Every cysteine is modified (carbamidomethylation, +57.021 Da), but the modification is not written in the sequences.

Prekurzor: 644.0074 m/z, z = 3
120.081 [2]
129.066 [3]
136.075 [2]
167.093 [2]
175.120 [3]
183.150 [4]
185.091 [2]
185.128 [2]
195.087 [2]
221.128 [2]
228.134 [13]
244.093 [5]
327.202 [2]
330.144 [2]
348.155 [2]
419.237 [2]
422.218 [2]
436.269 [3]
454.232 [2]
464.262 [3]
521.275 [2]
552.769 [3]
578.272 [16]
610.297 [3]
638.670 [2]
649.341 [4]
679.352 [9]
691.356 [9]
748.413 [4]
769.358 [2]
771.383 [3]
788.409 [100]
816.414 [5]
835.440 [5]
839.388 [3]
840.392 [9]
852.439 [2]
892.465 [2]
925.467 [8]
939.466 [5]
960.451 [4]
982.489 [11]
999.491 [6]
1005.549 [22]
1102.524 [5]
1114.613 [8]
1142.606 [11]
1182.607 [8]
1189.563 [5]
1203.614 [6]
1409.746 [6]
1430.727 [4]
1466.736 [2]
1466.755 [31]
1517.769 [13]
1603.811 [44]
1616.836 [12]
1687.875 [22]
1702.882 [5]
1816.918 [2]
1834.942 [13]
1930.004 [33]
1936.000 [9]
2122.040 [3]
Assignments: {"y1 +R": 175.120, "y6": 578.272, "y7 +I": 691.356, "y8 +P": 788.409, "y9 +H": 925.467, "y10 +G": 982.489, "y12 +SL": 1182.607, "y16": 1466.755, "y17 +H": 1603.811, "y18 +V": 1702.882, "y19 +N": 1816.918, "b2 +IN": 228.134, "b3 +V": 327.202, "b4 +H": 464.262, "b7 +GGA": 649.341, "b8 +V": 748.413, "b9 +S": 835.440, "b11 +LG": 1005.549, "b12 +H": 1142.606, "y8-NH3": 771.383, "y9-H2O 2+": 454.232, "a4": 436.269, "a12": 1114.613, "precursor": 1930.004, "internal GA": 129.066, "internal HG-CO": 167.093, "internal HG": 195.087}
Best candidate: INVHGGAVSLGHPIGMSGAR
Confidence in the match: secure
Mods: none | Elemental formula: C82H136N28O24S | Cleavages seen: 13 of 19 | Protein: acetyl-CoA C-acetyltransferase (LOC113498020, A0A7E5VZE2) | Protein positions: 369-388 | Taxon: Trichoplusia ni | Measured neutral mass: 1929.000 Da | Residues the ladder does not order: G5-A7, G15-A19

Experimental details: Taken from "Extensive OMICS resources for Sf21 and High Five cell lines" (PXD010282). Species in the dataset: Spodoptera frugiperda and Trichoplusia ni. Experimental condition: strain: High Five; material: cells; extract: tryptic peptides, high pH reversed-phase prefractionated; method: MaxQuant Andromeda peak list, HCD FTMS. Enzyme: trypsin. Processing: isotope clusters collapsed and converted to charge 1; other peaks left as measured.